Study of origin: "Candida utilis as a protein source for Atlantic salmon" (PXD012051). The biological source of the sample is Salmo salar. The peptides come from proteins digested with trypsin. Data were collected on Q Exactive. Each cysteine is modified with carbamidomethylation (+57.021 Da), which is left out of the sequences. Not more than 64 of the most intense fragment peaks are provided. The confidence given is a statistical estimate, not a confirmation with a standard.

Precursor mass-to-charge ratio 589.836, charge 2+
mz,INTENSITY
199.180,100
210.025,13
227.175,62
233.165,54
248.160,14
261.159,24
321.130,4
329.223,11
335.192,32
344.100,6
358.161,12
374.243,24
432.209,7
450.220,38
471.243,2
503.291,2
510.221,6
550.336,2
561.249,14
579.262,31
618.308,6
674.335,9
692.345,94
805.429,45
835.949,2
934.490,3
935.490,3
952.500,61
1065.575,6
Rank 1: LLFILEDSTK
Posterior probability: 0.99
Could also be: n/a
Modified residues: none | Calculated monoisotopic mass: 1177.6594 Da | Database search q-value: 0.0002 | Protein: Alpha-1-antitrypsin homolog (LOC106608112, A0A1S3SAE4) | Protein positions: 403-412 | Measured neutral mass: 1177.657 Da
Fragment ions: a2 at 199.18, y6 at 692.35, b2 at 227.18, y8 at 952.50, internal-LF-CO at 233.17, y7 at 805.43, y4 at 450.22, y3 at 335.19, y5 at 579.26, b3 at 374.24, internal-LF at 261.16, y2 at 248.16, y5-H2O at 561.25, internal-LED at 358.16, y6-H2O at 674.34, y4-H2O at 432.21, y9 at 1065.58, y8-H2O M+1 at 935.49, y8-H2O at 934.49, internal-ILED at 471.24